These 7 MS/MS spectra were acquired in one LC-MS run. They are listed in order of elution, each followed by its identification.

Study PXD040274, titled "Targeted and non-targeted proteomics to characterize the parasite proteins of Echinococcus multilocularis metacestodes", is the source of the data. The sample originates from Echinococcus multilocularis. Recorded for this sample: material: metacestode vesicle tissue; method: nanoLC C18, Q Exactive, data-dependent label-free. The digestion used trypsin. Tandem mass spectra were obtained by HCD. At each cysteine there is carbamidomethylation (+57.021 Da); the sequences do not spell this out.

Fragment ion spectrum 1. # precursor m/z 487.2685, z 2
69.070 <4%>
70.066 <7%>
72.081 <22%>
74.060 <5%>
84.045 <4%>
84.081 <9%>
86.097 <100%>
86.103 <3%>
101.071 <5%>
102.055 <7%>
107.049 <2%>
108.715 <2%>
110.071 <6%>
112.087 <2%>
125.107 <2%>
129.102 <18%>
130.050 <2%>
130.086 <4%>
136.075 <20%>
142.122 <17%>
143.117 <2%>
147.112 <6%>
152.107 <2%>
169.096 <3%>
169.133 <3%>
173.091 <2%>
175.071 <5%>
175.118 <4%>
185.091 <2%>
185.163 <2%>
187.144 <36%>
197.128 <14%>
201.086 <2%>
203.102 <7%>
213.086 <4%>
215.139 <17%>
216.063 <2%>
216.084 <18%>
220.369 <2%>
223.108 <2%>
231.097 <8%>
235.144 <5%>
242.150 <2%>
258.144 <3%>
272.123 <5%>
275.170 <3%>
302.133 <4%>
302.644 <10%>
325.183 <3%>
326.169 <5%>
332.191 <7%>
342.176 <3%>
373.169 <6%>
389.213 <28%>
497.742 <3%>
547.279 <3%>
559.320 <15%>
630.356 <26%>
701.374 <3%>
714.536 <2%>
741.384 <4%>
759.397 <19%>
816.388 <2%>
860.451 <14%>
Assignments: y1 +K (147.11), y2 +Q (275.17), y3 +G (332.19), y4 +G (389.21), y6 +AV (559.32), y7 +A (630.36), y8 +E (759.40), y9 +T (860.45), b2 +IT (215.14), y1-H2O (129.10), y1-NH3 (130.09), y2-NH3 (258.14), y8-H2O (741.38), b2-H2O (197.13), b3-H2O (326.17), a2 (187.14), int. EA-CO (173.09), int. EA (201.09), int. TE-CO (203.10), int. TE-H2O (213.09), int. TE (231.10), int. AAV (242.15), int. EAA (272.12), int. TEA (302.13), int. VGGQ (342.18), int. TEAA (373.17), Imm-V (72.08), Imm-T (74.06), Imm-E-H2O (84.05), Imm-K-NH3 (84.08), Imm-L/I (86.10), Imm-Q (101.07), Imm-E (102.06)
Plausible peptides:
1) ITEAAVGGQK	0.99
Mods: none; Precursor mass error: -1.6 ppm; Explained intensity: 74%; Measured neutral mass: 972.522 Da; Stretches of unproven order: A5-V6

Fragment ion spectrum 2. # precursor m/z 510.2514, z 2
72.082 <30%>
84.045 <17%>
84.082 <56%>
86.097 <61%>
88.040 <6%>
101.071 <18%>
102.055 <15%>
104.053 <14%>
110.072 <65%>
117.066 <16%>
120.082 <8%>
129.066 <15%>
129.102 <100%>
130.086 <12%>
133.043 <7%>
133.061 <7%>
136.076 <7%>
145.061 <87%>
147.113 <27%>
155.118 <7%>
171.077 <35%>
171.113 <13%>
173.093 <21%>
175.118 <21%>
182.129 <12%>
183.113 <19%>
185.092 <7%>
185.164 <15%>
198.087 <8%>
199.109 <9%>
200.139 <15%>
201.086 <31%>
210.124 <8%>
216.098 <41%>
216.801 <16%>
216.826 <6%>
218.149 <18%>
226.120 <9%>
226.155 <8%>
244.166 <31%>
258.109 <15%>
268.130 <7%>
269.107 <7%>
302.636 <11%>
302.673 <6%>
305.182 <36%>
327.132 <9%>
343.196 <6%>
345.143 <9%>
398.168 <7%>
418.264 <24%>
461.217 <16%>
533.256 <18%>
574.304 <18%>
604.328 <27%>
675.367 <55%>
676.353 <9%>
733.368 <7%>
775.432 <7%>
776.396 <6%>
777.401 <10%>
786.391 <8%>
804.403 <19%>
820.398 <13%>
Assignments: y1 +K (147.11), y2 +A (218.15), y3 +S (305.18), y4 +I (418.26), y6 +AD (604.33), y6 2+ (302.67), y7 +A (675.37), y8 +E (804.40), b2 +SG (145.06), b3 +A (216.10), b4 +E (345.14), y1-H2O (129.10), y1-NH3 (130.09), y2-H2O (200.14), y8-H2O (786.39), b3-H2O (198.09), b4-H2O (327.13), b5-H2O (398.17), a2 (117.07), int. GAE (258.11), Imm-E-H2O (84.05), Imm-K-NH3 (84.08), Imm-L/I (86.10), Imm-D (88.04), Imm-E (102.06)
Plausible peptides:
1) SGAEAADISAK	0.90
Mods: none; Precursor mass error: -4.8 ppm; Explained intensity: 55%; Measured neutral mass: 1018.488 Da; Stretches of unproven order: S1-G2, A6-D7

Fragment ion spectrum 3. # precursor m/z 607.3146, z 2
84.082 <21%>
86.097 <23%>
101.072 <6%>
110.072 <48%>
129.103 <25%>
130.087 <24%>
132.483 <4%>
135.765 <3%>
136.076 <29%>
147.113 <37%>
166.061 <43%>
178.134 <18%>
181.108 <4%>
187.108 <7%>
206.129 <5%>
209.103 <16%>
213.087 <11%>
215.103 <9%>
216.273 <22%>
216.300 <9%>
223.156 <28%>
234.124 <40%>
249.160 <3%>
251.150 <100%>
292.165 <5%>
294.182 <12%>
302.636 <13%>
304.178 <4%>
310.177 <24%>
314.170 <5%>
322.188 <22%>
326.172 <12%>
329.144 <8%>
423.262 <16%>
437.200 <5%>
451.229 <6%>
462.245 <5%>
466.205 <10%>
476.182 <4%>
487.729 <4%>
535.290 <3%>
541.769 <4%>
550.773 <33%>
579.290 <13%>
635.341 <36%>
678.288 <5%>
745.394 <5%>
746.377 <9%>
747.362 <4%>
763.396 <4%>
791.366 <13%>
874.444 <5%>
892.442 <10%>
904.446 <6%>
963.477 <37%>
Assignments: y1 +K (147.11), y2 +Y (310.18), y3 +L (423.26), y5 +PD (635.34), y6 +Q (763.40), y7 +E (892.44), y8 +A (963.48), y9 2+ +H (550.77), b2 +LH (251.15), b3 +A (322.19), b4 +E (451.23), b5 +Q (579.29), b7 +PD (791.37), b8 +L (904.45), y1-H2O (129.10), y1-NH3 (130.09), y2-H2O (292.17), y6-H2O (745.39), y6-NH3 (746.38), y9-H2O 2+ (541.77), b3-H2O (304.18), a2 (223.16), int. HA-CO (181.11), int. HA (209.10), int. PD (213.09), int. PDL (326.17), int. AEQ (329.14), int. HAEQ (466.21), Imm-K-NH3 (84.08), Imm-L/I (86.10), Imm-Q (101.07), Imm-H (110.07), Imm-Y (136.08)
Plausible peptides:
1) LHAEQPDLYK	0.99
Mods: none; Precursor mass error: +0.6 ppm; Explained intensity: 74%; Measured neutral mass: 1212.615 Da; Stretches of unproven order: P6-D7

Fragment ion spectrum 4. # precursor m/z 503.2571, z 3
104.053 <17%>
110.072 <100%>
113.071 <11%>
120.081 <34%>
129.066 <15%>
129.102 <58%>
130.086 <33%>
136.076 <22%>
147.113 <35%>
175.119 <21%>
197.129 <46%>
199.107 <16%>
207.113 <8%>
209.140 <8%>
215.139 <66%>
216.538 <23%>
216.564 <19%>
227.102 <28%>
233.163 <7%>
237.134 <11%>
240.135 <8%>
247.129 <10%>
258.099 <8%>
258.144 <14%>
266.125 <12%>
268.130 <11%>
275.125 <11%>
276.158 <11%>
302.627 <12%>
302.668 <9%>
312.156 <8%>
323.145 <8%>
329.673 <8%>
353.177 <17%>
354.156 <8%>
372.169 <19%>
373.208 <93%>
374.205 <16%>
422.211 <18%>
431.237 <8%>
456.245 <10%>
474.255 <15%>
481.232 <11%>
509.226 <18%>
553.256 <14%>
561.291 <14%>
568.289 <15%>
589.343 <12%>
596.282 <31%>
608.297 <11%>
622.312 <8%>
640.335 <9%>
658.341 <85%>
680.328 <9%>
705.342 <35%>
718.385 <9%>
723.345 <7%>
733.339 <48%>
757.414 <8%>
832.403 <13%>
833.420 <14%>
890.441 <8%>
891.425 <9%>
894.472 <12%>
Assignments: y1 +K (147.11), y2 +E (276.16), y3 +P (373.21), y4 +T (474.26), y5 +S (561.29), y6 +P (658.34), y6 2+ (329.67), y7 +V (757.41), y8 +H (894.47), b10 2+ (568.29), y1-H2O (129.10), y1-NH3 (130.09), y2-H2O (258.14), y4-H2O (456.25), y6-H2O (640.34), b3-H2O (312.16), b5-H2O (596.28), b6-H2O (733.34), b7-H2O (832.40), a2 (215.14), int. VP (197.13), int. TP (199.11), int. HV-CO (209.14), int. PE (227.10), int. HV (237.13), int. HH-CO (247.13), int. HH (275.13), int. SFH-H2O (354.16), int. SFH (372.17), int. SFHH (509.23), Imm-H (110.07), Imm-F (120.08)
Plausible peptides:
1) ELSFHHVPSTPEK	0.99
Mods: none; Precursor mass error: +1.8 ppm; Explained intensity: 68%; Measured neutral mass: 1506.749 Da; Stretches of unproven order: E1-H5

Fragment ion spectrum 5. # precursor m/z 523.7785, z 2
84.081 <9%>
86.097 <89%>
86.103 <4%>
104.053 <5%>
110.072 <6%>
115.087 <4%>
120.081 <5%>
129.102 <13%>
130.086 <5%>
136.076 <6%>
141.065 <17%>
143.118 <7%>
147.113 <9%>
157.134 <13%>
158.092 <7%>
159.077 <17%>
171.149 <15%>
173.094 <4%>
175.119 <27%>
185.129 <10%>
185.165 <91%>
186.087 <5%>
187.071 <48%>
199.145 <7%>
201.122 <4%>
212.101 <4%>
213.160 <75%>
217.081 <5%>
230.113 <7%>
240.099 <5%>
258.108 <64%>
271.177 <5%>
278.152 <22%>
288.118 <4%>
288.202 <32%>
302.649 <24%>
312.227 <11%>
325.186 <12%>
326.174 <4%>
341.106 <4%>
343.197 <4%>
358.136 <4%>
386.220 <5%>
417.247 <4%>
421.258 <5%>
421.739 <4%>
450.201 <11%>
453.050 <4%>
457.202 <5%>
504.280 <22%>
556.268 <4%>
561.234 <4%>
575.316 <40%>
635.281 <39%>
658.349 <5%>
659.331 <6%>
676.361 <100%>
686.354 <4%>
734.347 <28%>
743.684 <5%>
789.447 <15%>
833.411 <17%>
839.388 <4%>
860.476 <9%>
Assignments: y1 +R (175.12), y2 +L (288.20), y3 +E (417.25), y4 +S (504.28), y5 +A (575.32), y6 +T (676.36), y7 +L (789.45), y8 +A (860.48), b2 +AD (187.07), b3 +A (258.11), y1-NH3 (158.09), y2-NH3 (271.18), y6-H2O (658.35), y6-NH3 (659.33), y7-H2O 2+ (386.22), y8-H2O 2+ (421.74), b3-H2O (240.10), a2 (159.08), a3 (230.11), int. AL-CO (157.13), int. TA (173.09), int. AL (185.13), int. SE (217.08), int. ASE (288.12), Imm-L/I (86.10)
Plausible peptides:
1) ADALTASELR	0.99
Mods: none; Precursor mass error: +2.0 ppm; Explained intensity: 52%; Measured neutral mass: 1045.542 Da; Stretches of unproven order: A1-D2
Another precursor seems to contribute: VLVVGQGDMK, charge 2, m/z 523.29; its peaks: y1 (147.11), b2 (213.16), y2 (278.15), b3 (312.23), y4 (450.20), y6 (635.28), y7 (734.35)

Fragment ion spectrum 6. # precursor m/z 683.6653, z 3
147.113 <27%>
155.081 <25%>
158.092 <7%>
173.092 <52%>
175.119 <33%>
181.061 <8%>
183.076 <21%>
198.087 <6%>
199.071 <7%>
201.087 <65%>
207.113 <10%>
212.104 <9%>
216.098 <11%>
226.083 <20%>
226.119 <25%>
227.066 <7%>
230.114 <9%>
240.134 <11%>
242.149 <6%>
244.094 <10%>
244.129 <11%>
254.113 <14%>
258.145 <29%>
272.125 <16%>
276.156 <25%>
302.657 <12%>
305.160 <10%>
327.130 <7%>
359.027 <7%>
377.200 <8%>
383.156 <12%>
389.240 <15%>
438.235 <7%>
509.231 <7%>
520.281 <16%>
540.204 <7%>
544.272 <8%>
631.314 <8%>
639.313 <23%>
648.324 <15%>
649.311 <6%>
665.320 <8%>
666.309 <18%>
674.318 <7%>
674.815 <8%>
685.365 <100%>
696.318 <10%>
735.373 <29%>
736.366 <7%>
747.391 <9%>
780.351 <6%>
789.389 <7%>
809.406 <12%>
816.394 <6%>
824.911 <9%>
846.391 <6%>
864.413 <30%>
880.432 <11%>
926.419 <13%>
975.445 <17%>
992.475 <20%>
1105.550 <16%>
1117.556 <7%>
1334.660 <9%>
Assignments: y1 +K (147.11), y2 +E (276.16), y3 +L (389.24), y4 +M (520.28), y6 +SQ (735.37), y7 +E (864.41), y8 +Q (992.48), y9 +L (1105.55), y11 +TQ (1334.66), y13 2+ +DK (789.39), y14 2+ +A (824.91), b2 +EA (201.09), b3 +A (272.13), y2-H2O (258.15), y5-NH3 (631.31), y8-NH3 (975.45), y9-H2O 2+ (544.27), y14-NH3 2+ (816.39), y15-H2O 2+ (880.43), b2-H2O (183.08), b3-H2O (254.11), b4-H2O (383.16), b9-H2O (926.42), a2 (173.09), a3 (244.13), int. SQ-H2O (198.09), int. TQ-H2O (212.10), int. SQ (216.10), int. TQ (230.11), int. QL (242.15)
Plausible peptides:
1) EAAEADKTQLQESQMLEK	0.99
Mods: none; Precursor mass error: +0.4 ppm; Explained intensity: 53%; Measured neutral mass: 2047.974 Da; Stretches of unproven order: E1-A2, D6-K7, T8-Q9, S13-Q14

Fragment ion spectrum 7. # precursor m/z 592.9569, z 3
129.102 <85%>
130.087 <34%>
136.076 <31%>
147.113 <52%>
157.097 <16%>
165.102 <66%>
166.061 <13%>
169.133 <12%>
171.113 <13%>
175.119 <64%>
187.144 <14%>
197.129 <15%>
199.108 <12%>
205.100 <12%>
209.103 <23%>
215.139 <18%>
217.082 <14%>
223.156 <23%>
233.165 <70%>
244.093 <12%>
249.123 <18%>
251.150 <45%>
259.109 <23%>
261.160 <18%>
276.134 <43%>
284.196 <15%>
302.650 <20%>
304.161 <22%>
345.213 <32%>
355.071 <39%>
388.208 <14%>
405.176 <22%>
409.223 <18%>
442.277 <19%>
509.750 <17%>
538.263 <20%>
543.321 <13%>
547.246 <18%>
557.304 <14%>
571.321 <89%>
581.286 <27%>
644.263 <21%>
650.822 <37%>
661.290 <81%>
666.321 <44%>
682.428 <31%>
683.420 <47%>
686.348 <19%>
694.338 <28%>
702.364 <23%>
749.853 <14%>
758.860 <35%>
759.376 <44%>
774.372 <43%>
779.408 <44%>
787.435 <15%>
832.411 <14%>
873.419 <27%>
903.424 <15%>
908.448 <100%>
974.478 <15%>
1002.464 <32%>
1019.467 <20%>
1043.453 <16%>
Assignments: y1 +K (147.11), y3 +PT (345.21), y6 +VEE (702.36), y11 2+ (650.82), y12 2+ +S (694.34), y13 2+ +E (758.86), b2 +LF (261.16), y1-H2O (129.10), y1-NH3 (130.09), y13-H2O 2+ (749.85), a2 (233.17)
Plausible peptides:
1) LFESPESERVEEPTK	0.90
Mods: none; Precursor mass error: -5.0 ppm; Explained intensity: 22%; Measured neutral mass: 1775.849 Da; Stretches of unproven order: L1-F2, P5-R9, V10-E12, P13-T14